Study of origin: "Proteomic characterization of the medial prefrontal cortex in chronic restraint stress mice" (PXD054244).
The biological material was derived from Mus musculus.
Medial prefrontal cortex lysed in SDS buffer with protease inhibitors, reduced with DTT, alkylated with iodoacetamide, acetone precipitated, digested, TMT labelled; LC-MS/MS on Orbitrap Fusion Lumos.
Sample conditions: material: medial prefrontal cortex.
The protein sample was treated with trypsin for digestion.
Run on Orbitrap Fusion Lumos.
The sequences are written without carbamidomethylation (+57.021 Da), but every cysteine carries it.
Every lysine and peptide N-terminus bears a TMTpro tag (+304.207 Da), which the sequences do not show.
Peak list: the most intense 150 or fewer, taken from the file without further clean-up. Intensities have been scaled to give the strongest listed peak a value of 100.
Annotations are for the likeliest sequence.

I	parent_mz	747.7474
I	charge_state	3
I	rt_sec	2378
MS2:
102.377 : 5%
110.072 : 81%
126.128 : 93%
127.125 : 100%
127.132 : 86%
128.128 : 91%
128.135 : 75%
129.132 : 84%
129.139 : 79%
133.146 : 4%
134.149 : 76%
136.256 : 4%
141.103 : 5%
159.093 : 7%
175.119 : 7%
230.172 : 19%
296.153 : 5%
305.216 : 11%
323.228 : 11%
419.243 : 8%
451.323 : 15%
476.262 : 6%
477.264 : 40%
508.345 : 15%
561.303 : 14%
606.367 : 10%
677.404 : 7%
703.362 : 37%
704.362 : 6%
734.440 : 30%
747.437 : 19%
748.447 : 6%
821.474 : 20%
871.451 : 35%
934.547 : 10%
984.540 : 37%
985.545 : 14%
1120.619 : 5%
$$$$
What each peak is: 110.07: imm(H), 126.13: tag reporter, 127.13: tag reporter, 127.13: tag reporter, 128.13: tag reporter, 128.14: tag reporter, 129.13: tag reporter, 129.14: tag reporter, 133.15: tag reporter, 134.15: tag reporter, 159.09: imm(W), 305.22: intact tag, 419.24: PAIH internal, 451.32: y1, 477.26: b2, 508.35: y2, 561.30: b8^2+, 703.36: b4, 704.36: b4 isotope, 734.44: y4, 821.47: y5, 871.45: b6, 934.55: y6, 984.54: b7, 985.55: b7 isotope
Best candidate: GDPEPAIHWISPEGK
Estimated confidence: 99%
Molecular formula: C90[13C]14H159N21[15N]4O29
Theoretical neutral mass: 2240.2087 Da
Share of listed intensity explained: 91%
Backbone bonds with an ion: 10 of 14
From protein: Leucine-rich repeat and fibronectin type-III domain-containing protein 5 (Lrfn5, Q8BXA0)
Position in protein: 312-326
Species: Mus musculus